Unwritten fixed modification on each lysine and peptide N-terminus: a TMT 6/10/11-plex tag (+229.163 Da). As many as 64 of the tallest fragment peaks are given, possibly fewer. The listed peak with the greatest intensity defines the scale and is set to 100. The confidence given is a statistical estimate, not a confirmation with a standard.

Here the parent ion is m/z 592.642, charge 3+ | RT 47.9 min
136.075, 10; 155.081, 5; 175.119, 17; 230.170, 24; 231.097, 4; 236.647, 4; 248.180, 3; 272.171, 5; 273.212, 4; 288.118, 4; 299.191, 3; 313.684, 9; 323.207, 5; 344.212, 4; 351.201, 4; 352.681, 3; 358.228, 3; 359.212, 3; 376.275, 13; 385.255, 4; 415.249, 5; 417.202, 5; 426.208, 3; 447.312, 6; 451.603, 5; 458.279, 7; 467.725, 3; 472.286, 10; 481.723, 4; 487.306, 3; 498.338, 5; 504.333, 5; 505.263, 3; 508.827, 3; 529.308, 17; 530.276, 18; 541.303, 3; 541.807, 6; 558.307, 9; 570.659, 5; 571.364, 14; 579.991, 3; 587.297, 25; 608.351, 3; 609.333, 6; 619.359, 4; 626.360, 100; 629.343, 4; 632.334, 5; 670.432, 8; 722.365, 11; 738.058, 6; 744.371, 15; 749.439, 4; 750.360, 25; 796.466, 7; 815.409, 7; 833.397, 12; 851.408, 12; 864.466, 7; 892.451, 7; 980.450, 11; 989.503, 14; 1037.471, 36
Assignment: NADGYTEGIPGPVTR (confidence 0.99)
PTMs: only the fixed ones; Elemental formula: C74[13C]4H123N20[15N]O26; Protein: Uncharacterized protein, isoform F (CG12634, M9NF03); Position in protein: 291-305; Measured neutral mass: 1774.904 Da; Order not fixed by the main ion series: P12-T14
Assigned peaks: y6 = 626.360; b8 = 1037.471; b5 = 750.360; b4 = 587.297; whole tag = 230.170; b3 = 530.276; y5 = 529.308; y1 = 175.119; b6-18 = 833.397; b6 = 851.408; a5 = 722.365; b7 = 980.450; imm. Y = 136.075; y4 = 472.286; y6(2+) = 313.684; y8 = 796.466; y6-17 = 609.333; internal-PG = 155.081; b2 = 415.249; b1 = 344.212; internal-TE = 231.097; y4(2+) = 236.647; internal-TEG = 288.118; internal-PGPV = 351.201; y6-18 = 608.351; y10-17(2+) = 505.263

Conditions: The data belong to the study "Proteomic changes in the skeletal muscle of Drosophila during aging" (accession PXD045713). Organism of origin: Drosophila melanogaster. Conditions of this sample: run type: fraction series; strain: w1118; material: thorax (skeletal muscle), male; mixed conditions: age 1 week and 8 weeks; fraction: 4. enzyme=trypsin. Tandem mass spectra were obtained on Orbitrap Fusion by means of HCD fragmentation.